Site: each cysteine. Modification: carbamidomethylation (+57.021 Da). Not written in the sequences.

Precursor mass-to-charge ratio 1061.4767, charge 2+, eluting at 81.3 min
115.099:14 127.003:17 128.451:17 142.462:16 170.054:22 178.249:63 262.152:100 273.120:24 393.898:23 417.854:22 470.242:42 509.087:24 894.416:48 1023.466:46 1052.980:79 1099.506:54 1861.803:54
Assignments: 262.152 [y2 +SR], 894.416 [y7], 1023.466 [y8 +E], 470.242 [b4], 1099.506 [b11]
Peptide candidates:
* RPTDSASATPDEPYAWDSR [tentative, 60%]
* none of these [tentative, 40%]

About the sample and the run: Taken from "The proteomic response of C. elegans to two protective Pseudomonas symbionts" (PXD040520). Derived from Caenorhabditis elegans. Sample details: material: whole body; genotype: wild type; treatment: Pseudomonas lurida MYb11; time: 12 h post L4 (young adult); medium: peptone-free medium plates. The protease used was trypsin. Tandem mass spectra were obtained on Orbitrap Fusion Lumos by means of HCD fragmentation.